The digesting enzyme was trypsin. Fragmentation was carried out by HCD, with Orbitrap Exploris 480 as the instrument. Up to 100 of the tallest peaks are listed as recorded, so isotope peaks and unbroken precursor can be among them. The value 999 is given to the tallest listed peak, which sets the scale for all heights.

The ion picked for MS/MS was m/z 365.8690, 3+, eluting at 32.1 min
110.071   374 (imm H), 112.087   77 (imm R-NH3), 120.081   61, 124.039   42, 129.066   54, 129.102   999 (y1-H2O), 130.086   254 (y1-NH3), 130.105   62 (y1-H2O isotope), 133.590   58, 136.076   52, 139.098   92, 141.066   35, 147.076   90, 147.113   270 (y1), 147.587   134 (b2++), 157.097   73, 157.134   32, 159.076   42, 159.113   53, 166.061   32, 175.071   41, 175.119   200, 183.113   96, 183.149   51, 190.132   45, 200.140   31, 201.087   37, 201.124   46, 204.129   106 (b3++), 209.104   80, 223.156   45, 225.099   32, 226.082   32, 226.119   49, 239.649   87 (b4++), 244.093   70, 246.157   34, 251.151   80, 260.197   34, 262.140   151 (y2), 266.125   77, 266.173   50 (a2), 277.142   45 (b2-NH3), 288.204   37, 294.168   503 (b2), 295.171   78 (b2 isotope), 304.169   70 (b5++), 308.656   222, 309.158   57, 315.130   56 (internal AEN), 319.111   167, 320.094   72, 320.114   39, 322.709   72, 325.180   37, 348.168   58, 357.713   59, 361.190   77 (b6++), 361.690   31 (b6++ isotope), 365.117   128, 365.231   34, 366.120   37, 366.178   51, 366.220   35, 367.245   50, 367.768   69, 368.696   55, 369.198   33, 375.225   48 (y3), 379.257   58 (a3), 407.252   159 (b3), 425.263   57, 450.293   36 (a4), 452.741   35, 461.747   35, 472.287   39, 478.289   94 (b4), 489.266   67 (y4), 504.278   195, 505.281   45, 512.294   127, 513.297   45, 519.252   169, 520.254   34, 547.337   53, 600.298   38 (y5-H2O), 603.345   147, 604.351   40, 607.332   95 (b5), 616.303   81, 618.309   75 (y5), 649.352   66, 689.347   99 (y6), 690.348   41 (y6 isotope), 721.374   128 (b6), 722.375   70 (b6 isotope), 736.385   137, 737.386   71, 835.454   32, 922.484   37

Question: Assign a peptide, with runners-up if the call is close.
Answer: RHLAENLDK (99%)
Probably mixed in: GVSSGM[Oxidation]SVSHSHIR, charge 4, m/z 364.93; its peaks: b2 157.097, y1 175.119, y2 288.204, y3 425.263, y4 512.294, y5 649.352, y6 736.385, y7 835.454, y8 922.484